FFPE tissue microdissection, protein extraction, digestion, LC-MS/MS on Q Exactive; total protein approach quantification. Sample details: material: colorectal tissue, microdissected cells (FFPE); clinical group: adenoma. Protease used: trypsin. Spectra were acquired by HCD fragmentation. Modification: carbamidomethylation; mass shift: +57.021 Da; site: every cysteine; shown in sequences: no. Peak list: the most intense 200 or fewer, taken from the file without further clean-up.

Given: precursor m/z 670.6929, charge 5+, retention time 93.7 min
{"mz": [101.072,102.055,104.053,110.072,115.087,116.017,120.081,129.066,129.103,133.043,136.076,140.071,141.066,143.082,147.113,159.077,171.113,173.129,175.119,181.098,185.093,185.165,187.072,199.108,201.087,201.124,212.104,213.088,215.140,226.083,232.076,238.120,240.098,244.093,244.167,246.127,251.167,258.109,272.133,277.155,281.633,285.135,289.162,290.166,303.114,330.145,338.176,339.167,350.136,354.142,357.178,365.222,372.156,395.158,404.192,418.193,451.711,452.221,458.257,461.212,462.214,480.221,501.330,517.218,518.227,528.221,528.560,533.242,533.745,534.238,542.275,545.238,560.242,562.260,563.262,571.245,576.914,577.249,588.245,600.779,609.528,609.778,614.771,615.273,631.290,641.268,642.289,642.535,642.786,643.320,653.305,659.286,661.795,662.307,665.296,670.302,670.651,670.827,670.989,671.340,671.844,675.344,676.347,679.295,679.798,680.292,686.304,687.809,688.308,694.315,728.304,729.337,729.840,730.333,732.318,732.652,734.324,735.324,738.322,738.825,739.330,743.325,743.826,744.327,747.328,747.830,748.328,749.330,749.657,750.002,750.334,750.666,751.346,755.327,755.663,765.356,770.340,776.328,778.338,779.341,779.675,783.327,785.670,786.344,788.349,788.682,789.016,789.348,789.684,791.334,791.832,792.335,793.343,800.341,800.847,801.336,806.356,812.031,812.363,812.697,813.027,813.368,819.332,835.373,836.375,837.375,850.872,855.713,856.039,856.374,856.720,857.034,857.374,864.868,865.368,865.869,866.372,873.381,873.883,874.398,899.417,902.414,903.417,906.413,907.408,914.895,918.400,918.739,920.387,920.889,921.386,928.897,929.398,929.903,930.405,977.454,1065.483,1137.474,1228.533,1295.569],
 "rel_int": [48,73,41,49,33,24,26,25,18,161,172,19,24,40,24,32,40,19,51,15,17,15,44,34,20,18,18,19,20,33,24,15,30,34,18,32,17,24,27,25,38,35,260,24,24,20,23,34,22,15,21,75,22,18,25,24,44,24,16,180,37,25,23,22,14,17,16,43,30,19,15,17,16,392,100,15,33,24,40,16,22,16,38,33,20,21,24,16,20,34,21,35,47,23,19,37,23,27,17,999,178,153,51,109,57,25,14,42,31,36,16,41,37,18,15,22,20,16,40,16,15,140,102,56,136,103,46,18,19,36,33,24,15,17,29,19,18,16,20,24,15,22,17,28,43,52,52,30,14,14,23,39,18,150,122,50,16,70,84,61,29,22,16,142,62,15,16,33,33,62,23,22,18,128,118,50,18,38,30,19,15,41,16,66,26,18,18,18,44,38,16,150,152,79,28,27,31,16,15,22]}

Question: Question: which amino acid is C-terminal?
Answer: Arginine, R.

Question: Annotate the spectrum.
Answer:
y1 +R: 175.119
y2 +N: 289.162
y3 +D: 404.192
y4 +G: 461.212
y5 +T: 562.260
y5^2+: 281.633
y6 +I: 675.344
y6^2+: 338.176
y7 +C: 835.373
y7^2+: 418.193
y8 +A: 906.413
y9 +A: 977.454
y10 +C: 1137.474
y14^2+: 747.328
b2 +AA: 143.082
b5 +EAH: 480.221
b7 +VD: 694.315
b8 +A: 765.356
b9 +H: 902.414
b9^2+: 451.711
b10 +Y: 1065.483
b10^2+: 533.242
b11 +Y: 1228.533
b11^2+: 614.771
b12^2+ +E: 679.295
b13^2+ +Q: 743.325
b14^2+ +N: 800.341
b15^2+ +E: 864.868
b15^3+: 576.914
b16^2+ +Q: 928.897
b20^3+: 738.322
y2-17: 272.133
y5-17: 545.238
y10-18^2+: 560.242
b13-18^2+: 734.324
b14-18^2+: 791.334
b14-17^2+: 791.832
b16-17^2+: 920.387
a2: 115.087
internal TG-18: 141.066
internal TG: 159.077
internal PT-28: 171.113
internal PT-18: 181.098
internal DA: 187.072
internal PT: 199.108
internal AE: 201.087
internal IT: 215.140
internal NE-18: 226.083
internal CA: 232.076
internal EQ-18: 240.098
internal NE: 244.093
internal EQ: 258.109
internal CAA: 303.114
internal PTGT: 357.178
internal PTGTCA: 588.245
immonium Q: 101.072
immonium E: 102.055
immonium H: 110.072
immonium C(cam): 133.043
immonium Y: 136.076
y2 isotope: 290.166
y4 isotope: 462.214
b10^2+ isotope: 533.745
y5 isotope: 563.262
b15^3+ isotope: 577.249
b11^2+ isotope: 615.273
y6 isotope: 676.347
b12^2+ isotope: 679.798
b13^2+ isotope: 743.826
b13^2+ 2nd isotope: 744.327
y14^2+ isotope: 747.830
y14^2+ 2nd isotope: 748.328
b14-17^2+ isotope: 792.335
b14^2+ isotope: 800.847
y7 isotope: 836.375
y7 2nd isotope: 837.375
b15^2+ isotope: 865.368
b15^2+ 2nd isotope: 865.869
b15^2+ 3rd isotope: 866.372
b9 isotope: 903.417
y8 isotope: 907.408
b16-17^2+ isotope: 920.889
b16-17^2+ 2nd isotope: 921.386
b16^2+ isotope: 929.398
b16^2+ 2nd isotope: 929.903
b16^2+ 3rd isotope: 930.405

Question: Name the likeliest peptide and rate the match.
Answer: AAEAHVDAHYYEQNEQPTGTCAACITGDNR
Estimated probability: 99%

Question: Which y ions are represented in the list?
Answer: y1, y2, y3, y4, y5, y6, y7, y8, y9, y10 and y14.

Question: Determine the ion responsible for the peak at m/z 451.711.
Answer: m/z 451.711 represents b9^2+, namely the first 9 residues (AAEAHVDAH), charge 2+.

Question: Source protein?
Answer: Adenosine kinase (ADK, P55263), residues 120 to 149.